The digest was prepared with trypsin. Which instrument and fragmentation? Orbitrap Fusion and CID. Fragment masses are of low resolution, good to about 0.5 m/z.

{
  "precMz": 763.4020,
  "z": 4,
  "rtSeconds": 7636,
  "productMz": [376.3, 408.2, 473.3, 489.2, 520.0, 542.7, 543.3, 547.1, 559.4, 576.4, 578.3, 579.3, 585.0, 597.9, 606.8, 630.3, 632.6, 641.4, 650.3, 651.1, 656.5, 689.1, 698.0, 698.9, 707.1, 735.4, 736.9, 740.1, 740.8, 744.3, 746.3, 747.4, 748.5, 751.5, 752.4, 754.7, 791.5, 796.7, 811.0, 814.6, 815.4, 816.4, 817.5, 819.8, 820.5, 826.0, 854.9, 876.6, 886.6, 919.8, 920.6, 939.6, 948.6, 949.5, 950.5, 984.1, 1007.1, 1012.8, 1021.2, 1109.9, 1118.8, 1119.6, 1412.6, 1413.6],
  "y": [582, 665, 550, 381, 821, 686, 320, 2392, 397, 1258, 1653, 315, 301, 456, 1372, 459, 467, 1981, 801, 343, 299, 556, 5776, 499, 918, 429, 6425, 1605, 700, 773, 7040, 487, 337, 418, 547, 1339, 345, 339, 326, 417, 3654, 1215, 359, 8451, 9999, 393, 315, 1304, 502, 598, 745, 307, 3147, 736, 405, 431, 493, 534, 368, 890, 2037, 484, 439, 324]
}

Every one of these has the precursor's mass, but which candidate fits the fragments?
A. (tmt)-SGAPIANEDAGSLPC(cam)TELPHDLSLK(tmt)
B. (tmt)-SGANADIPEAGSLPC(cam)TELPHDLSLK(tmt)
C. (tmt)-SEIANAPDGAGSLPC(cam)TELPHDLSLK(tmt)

Choice C, (tmt)-SEIANAPDGAGSLPC(cam)TELPHDLSLK(tmt). Looking at matched b and y ions, we get 16 for A, 18 for B and 22 for C.

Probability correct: 99%
Peaks accounted for: 376.3 -> y1; 489.2 -> y2; 520.0 -> y7^2; 547.1 -> y12^3; 576.4 -> y3; 578.3 -> b10^2; 606.8 -> b11^2; 630.3 -> b4; 650.3 -> b12^2; 698.0 -> b13-H2O^2; 707.1 -> b13^2; 740.1 -> y19-H2O^3; 744.3 -> b5; 746.3 -> y19^3 or b14-H2O^2; 815.4 -> b6; 816.4 -> b6+i; 819.8 -> y12^2; 876.6 -> y13^2; 948.6 -> y15^2; 984.1 -> y16^2; 1007.1 -> b18^2; 1109.9 -> y19-H2O^2 or y19-NH3^2; 1118.8 -> y19^2; 1412.6 -> b13; 1413.6 -> b13+i